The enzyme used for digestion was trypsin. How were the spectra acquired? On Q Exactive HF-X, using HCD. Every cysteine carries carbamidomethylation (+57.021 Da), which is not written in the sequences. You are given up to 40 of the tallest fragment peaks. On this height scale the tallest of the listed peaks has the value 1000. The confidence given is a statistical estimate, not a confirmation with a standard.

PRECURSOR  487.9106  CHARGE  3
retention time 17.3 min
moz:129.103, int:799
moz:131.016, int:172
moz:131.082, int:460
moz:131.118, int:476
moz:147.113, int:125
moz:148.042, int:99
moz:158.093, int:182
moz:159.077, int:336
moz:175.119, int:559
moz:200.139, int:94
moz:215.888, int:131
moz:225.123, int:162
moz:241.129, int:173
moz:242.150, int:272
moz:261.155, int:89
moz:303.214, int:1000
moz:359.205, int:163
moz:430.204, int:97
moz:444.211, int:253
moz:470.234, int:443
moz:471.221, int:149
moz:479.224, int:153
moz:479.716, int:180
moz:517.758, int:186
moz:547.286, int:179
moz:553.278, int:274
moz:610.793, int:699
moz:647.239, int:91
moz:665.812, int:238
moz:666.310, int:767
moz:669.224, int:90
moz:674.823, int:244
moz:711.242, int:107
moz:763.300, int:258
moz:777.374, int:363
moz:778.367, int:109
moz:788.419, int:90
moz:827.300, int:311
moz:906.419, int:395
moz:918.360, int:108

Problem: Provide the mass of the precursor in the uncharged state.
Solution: Subtract 1.00728 from the m/z and multiply the result by 3: 1460.710 Da.

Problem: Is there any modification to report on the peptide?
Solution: No modification to report.

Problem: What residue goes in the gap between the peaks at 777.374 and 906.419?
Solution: The spacing comes out at 129.045. That corresponds to glutamate (E), residue mass 129.043.

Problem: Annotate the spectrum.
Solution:
y1 175.119
y2 303.214
y4 547.286
y6 777.374
y7 906.419
y8(2+) 517.758
y9(2+) 553.278
y10(2+) 610.793
y11(2+) 674.823
b2 242.150
y1-NH3 158.093
y11-H2O(2+) 665.812
y11-NH3(2+) 666.310
b2-NH3 225.123
int(AK) 200.139
int(DAKE) 444.211

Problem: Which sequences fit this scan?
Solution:
1. LQDAKETEEDKR (prob. 99%)

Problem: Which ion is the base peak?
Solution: You are looking at y2 at m/z 303.214, which corresponds to the last 2 residues (KR), charge 1+.